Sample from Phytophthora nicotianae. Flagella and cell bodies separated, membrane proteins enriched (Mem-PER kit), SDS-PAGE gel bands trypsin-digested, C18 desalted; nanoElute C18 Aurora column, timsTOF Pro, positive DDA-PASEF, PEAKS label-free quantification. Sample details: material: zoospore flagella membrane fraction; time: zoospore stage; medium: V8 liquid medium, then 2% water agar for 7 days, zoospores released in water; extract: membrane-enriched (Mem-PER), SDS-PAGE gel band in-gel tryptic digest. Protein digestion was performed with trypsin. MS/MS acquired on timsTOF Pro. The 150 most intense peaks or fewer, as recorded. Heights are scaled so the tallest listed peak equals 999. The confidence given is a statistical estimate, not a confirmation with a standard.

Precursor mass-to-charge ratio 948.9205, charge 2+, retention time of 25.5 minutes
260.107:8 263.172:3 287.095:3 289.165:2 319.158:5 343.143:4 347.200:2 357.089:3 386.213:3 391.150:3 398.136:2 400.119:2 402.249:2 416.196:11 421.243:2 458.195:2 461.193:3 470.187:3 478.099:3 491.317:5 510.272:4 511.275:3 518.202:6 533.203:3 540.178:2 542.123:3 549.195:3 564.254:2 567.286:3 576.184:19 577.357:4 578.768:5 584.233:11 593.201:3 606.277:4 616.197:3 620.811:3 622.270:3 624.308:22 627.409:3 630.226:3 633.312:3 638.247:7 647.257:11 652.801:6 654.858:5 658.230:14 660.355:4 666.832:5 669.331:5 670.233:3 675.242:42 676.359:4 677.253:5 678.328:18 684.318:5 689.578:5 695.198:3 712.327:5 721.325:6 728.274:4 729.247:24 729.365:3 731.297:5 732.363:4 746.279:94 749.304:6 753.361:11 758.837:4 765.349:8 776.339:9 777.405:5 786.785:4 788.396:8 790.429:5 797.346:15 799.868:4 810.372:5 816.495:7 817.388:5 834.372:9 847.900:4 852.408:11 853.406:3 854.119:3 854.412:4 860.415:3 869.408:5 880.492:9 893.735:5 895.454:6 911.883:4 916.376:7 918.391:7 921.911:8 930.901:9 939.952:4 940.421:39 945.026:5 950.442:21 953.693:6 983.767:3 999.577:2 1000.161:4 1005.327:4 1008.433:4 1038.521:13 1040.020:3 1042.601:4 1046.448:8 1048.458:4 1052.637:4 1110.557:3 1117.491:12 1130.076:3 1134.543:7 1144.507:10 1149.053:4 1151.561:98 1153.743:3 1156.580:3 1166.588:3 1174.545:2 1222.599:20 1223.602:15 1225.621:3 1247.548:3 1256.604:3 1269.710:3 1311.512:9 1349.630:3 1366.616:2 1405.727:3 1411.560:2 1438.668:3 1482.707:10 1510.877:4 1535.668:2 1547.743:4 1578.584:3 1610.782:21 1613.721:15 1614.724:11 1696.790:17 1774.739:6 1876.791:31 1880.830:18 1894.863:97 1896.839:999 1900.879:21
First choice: NDGEC[Carbamidomethyl]VAP[Oxidation]SVVENFESK
Assignment confidence: 40%
Observed mass: 1895.826 Da
Peak assignments:
1896.839	p
1151.561	y10
746.279	b7
675.242	b6
940.421	p-NH3++
729.247	b7-NH3
624.308	y5
1222.599	y11
576.184	b5
1223.602	y11 iso1
797.346	y14-NH3++
1038.521	y9
852.408	y7
1144.507	b11
834.372	y15++
1134.543	y10-NH3
728.274	b7-H2O
853.406	y7 iso1
567.286	y10-H2O++
287.095	b3
398.136	b4-H2O